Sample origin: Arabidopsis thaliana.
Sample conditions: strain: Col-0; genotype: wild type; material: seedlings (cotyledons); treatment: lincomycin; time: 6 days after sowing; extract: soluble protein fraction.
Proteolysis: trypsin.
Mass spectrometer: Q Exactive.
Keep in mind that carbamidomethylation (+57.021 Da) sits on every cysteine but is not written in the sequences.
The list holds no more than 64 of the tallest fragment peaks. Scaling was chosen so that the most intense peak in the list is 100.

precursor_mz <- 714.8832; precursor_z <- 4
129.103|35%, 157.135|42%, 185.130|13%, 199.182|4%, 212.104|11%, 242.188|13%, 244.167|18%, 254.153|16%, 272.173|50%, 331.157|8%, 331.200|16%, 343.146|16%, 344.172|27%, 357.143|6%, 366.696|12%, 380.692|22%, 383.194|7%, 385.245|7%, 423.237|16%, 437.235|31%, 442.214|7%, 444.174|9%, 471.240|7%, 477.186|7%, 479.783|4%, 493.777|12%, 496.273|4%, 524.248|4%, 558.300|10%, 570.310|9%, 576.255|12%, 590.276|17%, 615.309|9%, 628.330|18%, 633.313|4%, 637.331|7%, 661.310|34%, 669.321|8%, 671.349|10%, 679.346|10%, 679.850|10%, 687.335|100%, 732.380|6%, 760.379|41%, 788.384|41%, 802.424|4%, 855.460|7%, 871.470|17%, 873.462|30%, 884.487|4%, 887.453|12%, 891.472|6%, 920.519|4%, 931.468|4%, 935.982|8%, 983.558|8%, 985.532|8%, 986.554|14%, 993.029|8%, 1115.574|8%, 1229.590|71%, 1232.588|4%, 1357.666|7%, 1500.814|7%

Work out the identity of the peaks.
687.335 y7, 1229.590 y12, 157.135 a2, 788.384 y8, 760.379 b7, 129.103 y1-H2O, 661.310 b6, 437.235 b8 2+, 873.462 b8, 344.172 y7 2+, 380.692 b7 2+, 628.330 b12-H2O 2+, 244.167 y2, 590.276 y6, 871.470 y17 2+, 331.200 y3, 254.153 b3-H2O, 343.146 int PNM, 986.554 b9, 242.188 int LK, 185.130 b2, 493.777 b9 2+, 887.453 y9, 212.104 int PN, 558.300 b10 2+, 679.850 y13 2+ isotope, 679.346 y13 2+, 444.174 int PGSDS, 935.982 y18 2+, 985.532 b18 2+, 669.321 y7-H2O, 331.157 b6 2+, 855.460 b8-H2O, 637.331 b12 2+, 442.214 int PNMV, 385.245 int GTLL, 477.186 int SDHH, 471.240 int KPNM, 732.380 a7, 357.143 int PGSD, 891.472 y25 3+, 633.313 a6, 524.248 b5

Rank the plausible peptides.
ALSDHHVLLEGTLLKPNMVTPGSDSPK (almost certain)

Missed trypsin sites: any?
Count: 0.

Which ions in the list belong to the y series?
y2, y3, y6, y7, y8, y9, y12, y13, y17, y18 and y25.